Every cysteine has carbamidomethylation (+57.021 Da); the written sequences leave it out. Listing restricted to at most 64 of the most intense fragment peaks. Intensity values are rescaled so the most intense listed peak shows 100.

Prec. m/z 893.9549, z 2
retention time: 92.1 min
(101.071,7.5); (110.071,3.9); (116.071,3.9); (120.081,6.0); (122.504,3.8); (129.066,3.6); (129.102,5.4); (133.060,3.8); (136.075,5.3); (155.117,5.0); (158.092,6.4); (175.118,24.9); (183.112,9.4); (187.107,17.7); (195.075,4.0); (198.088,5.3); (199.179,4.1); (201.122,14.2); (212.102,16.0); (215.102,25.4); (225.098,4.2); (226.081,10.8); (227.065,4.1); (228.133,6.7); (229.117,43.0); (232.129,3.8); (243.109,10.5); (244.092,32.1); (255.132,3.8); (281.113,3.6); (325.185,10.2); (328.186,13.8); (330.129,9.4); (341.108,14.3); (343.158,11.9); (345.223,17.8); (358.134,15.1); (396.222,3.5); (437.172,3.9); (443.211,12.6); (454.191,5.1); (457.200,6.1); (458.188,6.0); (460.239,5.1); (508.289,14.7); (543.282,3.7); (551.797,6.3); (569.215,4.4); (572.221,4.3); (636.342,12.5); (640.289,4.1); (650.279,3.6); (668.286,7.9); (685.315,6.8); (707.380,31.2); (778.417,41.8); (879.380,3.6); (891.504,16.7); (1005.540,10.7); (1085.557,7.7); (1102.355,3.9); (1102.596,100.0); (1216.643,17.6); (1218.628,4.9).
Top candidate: IDVDQNPNLAAQYGIR [almost certain]
Mass error: -3.2 ppm
Intensity explained: 81%
Bond coverage: 13 of 15
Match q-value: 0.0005
Assignments: 101.071: imm. Q; 136.075: imm. Y; 158.092: y1-NH3; 175.118: y1; 187.107: DV-CO internal; 201.122: a2; 212.102: NP internal; 215.102: DV internal; 228.133: NL internal; 229.117: b2; 243.109: QN internal; 244.092: DQ internal; 325.185: PNL internal; 328.186: b3; 330.129: DVD internal; 343.158: VDQ internal; 345.223: y3; 358.134: DQN internal; 396.222: PNLA internal; 443.211: b4; 457.200: VDQN internal; 458.188: DVDQ internal; 508.289: y4; 543.282: y10-NH3 2+; 551.797: y10 2+; 636.342: y5; 668.286: b6-NH3; 685.315: b6; 707.380: y6; 778.417: y7; 879.380: b8-NH3; 891.504: y8; 1005.540: y9; 1085.557: y10-NH3; 1102.596: y10; 1216.643: y11

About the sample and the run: For digestion, trypsin was used. Mass spectrometer Q Exactive, fragmentation HCD.